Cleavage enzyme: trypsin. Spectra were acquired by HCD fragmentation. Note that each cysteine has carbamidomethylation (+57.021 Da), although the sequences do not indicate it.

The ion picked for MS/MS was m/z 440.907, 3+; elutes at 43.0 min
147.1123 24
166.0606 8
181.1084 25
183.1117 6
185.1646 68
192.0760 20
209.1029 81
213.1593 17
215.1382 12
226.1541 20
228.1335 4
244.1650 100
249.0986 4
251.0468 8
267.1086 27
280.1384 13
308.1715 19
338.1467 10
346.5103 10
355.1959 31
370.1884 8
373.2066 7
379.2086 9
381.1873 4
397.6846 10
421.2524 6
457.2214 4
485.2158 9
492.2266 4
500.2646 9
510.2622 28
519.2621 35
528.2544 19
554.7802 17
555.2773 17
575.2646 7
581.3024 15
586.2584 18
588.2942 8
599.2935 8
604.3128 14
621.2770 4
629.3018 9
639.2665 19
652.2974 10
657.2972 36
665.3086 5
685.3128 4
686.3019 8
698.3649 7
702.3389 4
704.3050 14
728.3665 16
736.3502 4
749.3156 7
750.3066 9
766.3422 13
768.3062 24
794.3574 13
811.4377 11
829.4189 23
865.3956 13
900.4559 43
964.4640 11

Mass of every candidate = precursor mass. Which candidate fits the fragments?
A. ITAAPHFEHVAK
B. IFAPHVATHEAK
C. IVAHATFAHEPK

C
The b and y ion matches total 3 for A, 2 for B and 14 for C.

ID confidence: high
Annotated peaks:
147.11	y1
244.17	y2
373.21	y3
510.26	y4
581.30	y5
728.37	y6
829.42	y7
900.46	y8
519.26	y9^2+
346.51	y9^3+
554.78	y10^2+
370.19	y10^3+
604.31	y11^2+
213.16	b2
421.25	b4
811.44	b8
226.15	y2-18
355.20	y3-18
185.16	a2
181.11	int AH-28
209.10	int AH
249.10	int HE-18
267.11	int HE
280.14	int AHA
308.17	int VAH
338.15	int AHE
379.21	int VAHA
381.19	int AHAT
457.22	int HATF
485.22	int FAHE
555.28	y10^2+ M+1